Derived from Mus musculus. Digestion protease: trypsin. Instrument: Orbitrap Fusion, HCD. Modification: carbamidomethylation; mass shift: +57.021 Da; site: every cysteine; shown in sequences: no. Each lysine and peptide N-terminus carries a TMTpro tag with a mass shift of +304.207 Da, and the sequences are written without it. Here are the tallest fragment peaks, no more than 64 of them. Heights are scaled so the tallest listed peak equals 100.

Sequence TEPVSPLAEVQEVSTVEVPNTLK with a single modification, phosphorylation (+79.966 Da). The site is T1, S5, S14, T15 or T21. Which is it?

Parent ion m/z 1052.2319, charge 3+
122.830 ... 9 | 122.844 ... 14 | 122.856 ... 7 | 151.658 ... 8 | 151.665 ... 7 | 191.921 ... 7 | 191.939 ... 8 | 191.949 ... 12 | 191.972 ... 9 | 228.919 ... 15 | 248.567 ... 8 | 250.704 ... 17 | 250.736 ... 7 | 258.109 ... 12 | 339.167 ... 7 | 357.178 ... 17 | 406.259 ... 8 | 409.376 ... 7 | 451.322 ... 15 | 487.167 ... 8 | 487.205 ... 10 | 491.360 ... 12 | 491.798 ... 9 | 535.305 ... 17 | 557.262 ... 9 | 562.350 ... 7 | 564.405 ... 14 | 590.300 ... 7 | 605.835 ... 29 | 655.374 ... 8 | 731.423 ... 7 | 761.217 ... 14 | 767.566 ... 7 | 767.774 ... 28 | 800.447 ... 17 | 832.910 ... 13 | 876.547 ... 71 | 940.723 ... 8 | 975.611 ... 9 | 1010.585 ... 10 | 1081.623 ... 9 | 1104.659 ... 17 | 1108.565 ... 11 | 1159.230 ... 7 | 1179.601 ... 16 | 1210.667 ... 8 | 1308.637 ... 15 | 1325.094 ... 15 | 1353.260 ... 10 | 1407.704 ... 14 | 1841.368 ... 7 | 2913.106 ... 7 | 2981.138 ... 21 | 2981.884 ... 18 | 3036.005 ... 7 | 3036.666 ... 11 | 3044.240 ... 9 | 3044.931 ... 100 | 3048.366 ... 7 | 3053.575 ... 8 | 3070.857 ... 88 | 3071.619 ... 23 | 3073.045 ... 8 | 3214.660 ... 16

The modification resides on S5; written in full, TEPVS[Phospho]PLAEVQEVSTVEVPNTLK. A modification at S5 accounts for b1 at 406.259, b2 at 535.305 and b4 at 731.423, whereas one at T1 does not. b8 at 1179.601, b9 at 1308.637 and b10 at 1407.704 can be explained by S5 but not by S14. Judged by b8 at 1179.601, b9 at 1308.637 and b10 at 1407.704, the fit is to S5 and not to T15.

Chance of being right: 99%
Fragment assignments:
451.322 y1 +K
564.405 y2 +L
876.547 y5 +PNT
975.611 y6 +V
1104.659 y7 +E
406.259 b1 +T
535.305 b2 +E
731.423 b4 +PV
1108.565 b7 +S[Phospho]PL
1179.601 b8 +A
1308.637 b9 +E
1407.704 b10 +V
800.447 b5-98
1010.585 b7-98
1081.623 b8-98
1210.667 b9-98
339.167 int EVQ-18
357.178 int EVQ